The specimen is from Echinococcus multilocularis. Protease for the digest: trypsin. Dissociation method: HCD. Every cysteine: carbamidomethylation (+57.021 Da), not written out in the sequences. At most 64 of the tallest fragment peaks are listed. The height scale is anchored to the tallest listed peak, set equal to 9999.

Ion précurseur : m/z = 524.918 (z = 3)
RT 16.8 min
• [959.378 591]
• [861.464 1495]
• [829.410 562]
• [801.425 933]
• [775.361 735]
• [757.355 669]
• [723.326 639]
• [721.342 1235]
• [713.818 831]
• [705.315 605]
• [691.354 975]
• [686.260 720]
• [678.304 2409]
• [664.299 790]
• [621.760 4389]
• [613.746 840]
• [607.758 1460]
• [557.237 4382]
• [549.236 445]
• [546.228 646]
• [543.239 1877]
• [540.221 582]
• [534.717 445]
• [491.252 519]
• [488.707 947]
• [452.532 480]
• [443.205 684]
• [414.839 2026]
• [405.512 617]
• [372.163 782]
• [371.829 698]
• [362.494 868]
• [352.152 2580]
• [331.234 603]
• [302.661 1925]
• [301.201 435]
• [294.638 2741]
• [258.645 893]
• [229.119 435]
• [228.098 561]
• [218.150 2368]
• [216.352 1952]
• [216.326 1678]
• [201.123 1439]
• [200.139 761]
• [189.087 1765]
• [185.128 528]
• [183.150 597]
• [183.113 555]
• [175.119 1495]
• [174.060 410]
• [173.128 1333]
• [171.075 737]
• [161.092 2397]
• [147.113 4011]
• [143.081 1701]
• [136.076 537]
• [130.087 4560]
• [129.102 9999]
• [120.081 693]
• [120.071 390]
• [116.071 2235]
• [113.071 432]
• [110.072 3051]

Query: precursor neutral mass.
1571.732 Da. Working: subtract the proton mass 1.00728 from the m/z, then multiply by 3.

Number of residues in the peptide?
Residue count: 12.

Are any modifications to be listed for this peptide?
Nope.

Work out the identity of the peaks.
147.113 (y1 +K); 218.150 (y2 +A); 331.234 (y3 +L); 294.638 (b4^2); 352.152 (b5^2 +D); 488.707 (b7^2 +LC); 557.237 (b8^2 +H); 621.760 (b9^2 +E); 678.304 (b10^2 +L); 713.818 (b11^2 +A); 129.102 (y1-H2O); 130.087 (y1-NH3); 200.139 (y2-H2O); 201.123 (y2-NH3); 686.260 (b5-NH3); 959.378 (b7-NH3); 185.128 (int(LA)); 229.119 (int(DL)); 540.221 (int(LCHE)); 110.072 (H immonium)

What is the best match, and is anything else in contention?
1) RRCDDLCHELAK - 0.99

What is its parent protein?
Lamin (EmuJ_000973400, A0A068YFE8), residues 347 to 358.

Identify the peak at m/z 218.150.
You are looking at y2 at m/z 218.150, which corresponds to the last 2 residues (AK), charge 1+.

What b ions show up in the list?
b4, b5, b7, b8, b9, b10 and b11.